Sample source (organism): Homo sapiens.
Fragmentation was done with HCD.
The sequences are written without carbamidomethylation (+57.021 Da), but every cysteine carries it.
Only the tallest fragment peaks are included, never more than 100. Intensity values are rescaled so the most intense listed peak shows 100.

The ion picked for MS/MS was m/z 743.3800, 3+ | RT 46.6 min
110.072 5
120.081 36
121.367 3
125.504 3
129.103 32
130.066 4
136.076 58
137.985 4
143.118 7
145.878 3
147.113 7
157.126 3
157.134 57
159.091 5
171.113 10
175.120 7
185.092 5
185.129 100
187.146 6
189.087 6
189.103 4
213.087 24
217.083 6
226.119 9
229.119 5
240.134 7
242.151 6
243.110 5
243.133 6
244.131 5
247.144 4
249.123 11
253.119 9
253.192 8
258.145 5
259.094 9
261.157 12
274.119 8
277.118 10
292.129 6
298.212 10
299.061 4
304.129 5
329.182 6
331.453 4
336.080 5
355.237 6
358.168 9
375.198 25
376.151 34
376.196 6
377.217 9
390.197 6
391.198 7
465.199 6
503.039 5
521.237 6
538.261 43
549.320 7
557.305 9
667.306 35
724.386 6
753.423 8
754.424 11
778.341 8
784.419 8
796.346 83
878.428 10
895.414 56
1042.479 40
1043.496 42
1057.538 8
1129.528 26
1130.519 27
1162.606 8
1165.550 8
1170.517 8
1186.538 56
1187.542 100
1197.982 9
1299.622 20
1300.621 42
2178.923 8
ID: [Acetyl]-DKRFRLALGSFVEEYNNK
How sure: 90%
Modifications: acetylation on the N-terminus; Formula: C100H154N28O30; Monoisotopic mass: 2227.1386 Da; Mass error: -9.1 ppm; Backbone bonds with an ion: 11 of 17; Taxon: Homo sapiens; Observed mass: 2227.118 Da; Residues whose order the peaks leave open: D1-A7
Peak identities: immonium F 120.081, y1-H2O 129.103, immonium Y 136.076, y1 147.113, internal-ALG 242.151, y2-NH3 244.131, a2 258.145, y2 261.157, internal-GSF-H2O 274.119, internal-GSF 292.129, internal-LAL 298.212, internal-ALGS 329.182, internal-LALG 355.237, y3-NH3 358.168, y3 375.198, internal-GSFV 391.198, y4-NH3 521.237, y4 538.261, y5 667.306, y6-H2O 778.341, y6 796.346, y7 895.414, y8 1042.479, y9 1129.528, y10 1186.538, y11 1299.622